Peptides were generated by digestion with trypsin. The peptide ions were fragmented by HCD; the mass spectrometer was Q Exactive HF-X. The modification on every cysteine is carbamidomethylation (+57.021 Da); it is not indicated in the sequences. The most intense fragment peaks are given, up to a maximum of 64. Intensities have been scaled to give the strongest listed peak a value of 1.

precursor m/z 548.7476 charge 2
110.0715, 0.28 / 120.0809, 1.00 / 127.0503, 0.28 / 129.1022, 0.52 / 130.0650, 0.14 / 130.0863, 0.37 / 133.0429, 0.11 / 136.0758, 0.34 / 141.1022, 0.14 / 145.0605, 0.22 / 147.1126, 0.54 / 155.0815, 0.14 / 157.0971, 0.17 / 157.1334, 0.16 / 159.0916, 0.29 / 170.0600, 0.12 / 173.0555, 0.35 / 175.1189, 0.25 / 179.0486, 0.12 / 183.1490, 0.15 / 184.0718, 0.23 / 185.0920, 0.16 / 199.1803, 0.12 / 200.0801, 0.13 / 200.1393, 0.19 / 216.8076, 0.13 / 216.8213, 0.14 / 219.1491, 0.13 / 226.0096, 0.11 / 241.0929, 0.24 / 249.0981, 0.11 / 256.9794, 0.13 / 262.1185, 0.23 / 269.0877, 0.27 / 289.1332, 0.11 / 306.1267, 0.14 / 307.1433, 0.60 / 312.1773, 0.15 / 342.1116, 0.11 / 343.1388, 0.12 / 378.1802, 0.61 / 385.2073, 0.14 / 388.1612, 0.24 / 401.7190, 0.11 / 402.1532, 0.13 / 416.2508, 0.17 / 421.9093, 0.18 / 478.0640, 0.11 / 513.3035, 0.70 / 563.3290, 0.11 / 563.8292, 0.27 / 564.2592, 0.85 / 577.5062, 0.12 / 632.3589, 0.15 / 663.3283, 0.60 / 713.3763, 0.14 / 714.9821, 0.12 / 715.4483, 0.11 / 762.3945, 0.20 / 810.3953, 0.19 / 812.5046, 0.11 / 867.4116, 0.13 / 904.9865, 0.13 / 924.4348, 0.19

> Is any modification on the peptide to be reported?
No.

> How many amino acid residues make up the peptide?
10 amino acid residues.

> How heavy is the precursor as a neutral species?
The calculation (m/z − 1.00728) × 2 returns 1095.481 Da.

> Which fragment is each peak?
  120.0809 Imm-F
  564.2592 y4
  378.1802 y3
  663.3283 y5
  307.1433 y2
  147.1126 y1
  129.1022 y1-H2O
  130.0863 y1-NH3
  173.0555 b2
  159.0916 Imm-W
  269.0877 b4-H2O
  262.1185 internal GGF
  145.0605 a2
  924.4348 y8
  810.3953 y6
  867.4116 y7
  133.0429 Imm-C(cam)
  289.1332 y2-H2O

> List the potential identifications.
GDGGFVWACK [almost certain]

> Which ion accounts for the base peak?
The ion Imm-F accounts for m/z 120.0809: the immonium ion of phenylalanine.